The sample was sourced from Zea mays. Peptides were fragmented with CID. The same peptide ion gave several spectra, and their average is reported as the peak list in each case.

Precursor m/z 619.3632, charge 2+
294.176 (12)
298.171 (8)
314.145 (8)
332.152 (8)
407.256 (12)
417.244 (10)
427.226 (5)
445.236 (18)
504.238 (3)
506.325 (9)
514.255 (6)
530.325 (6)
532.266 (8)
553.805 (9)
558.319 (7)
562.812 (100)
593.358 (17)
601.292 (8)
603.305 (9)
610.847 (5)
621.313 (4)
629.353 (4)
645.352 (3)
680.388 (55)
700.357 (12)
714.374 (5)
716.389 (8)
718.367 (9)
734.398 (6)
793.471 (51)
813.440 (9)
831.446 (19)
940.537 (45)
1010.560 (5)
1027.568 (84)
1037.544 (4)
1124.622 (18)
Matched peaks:
y10^2 562.81
y9 1027.57
y6 680.39
y7 793.47
y8 940.54
b8 831.45
y10 1124.62
b4 445.24
y5 593.36
y2 294.18
y3 407.26
a4 417.24
y10-H2O^2 553.81
b8-H2O 813.44
y4 506.33
internal-PSF 332.15
internal-PSF-H2O 314.15
b3 298.17
internal-PSFLS 532.27
b5 558.32
a5 530.33
parent-NH3^2 610.85
b4-H2O 427.23
b7-H2O 714.37
b6 645.35
Suggested sequence: LPSFLSSVLFK (99%)
PTMs: none
Formula: C61H96N12O15
Explained intensity: 87%